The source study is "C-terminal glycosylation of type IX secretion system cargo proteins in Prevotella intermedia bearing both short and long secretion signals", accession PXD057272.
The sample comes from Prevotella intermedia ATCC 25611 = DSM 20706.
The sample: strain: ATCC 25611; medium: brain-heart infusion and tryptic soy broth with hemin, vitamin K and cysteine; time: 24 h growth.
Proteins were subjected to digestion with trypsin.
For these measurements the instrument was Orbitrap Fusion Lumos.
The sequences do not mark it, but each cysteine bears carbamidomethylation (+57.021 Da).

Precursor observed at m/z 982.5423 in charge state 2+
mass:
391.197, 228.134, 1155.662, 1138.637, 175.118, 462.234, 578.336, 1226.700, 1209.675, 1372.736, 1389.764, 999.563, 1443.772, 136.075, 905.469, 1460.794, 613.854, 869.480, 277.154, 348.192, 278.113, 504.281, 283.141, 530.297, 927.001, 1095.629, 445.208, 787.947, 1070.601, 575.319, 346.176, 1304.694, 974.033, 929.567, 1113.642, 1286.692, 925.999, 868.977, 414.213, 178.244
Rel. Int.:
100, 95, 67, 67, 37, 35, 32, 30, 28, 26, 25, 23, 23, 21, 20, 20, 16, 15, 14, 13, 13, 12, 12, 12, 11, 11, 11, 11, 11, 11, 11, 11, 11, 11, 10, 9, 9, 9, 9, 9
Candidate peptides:
  INYLAYAPEIAAVMLRR | high, 99%
Molecular formula: C90H146N24O23S
Mass error: -0.7 ppm
Backbone bonds with an ion: 9 of 16
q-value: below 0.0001
Neutral mass: 1963.070 Da
Residues whose order the peaks leave open: P8-E9, I10-R16
Labelled peaks: 175.118 y1 | 929.567 y8 | 1155.662 y10 | 578.336 y10^2+ | 1226.700 y11 | 613.854 y11^2+ | 1460.794 y13 | 868.977 y15^2+ | 925.999 y16^2+ | 228.134 b2 | 391.197 b3 | 504.281 b4 | 575.319 b5 | 1138.637 y10-17 | 1209.675 y11-17 | 1443.772 y13-17 | 974.033 precursor-17^2+ | 277.154 int YL | 278.113 int NY | 348.192 int YLA | 462.234 int NYLA | 136.075 immonium Y | 869.480 y15^2+ iso1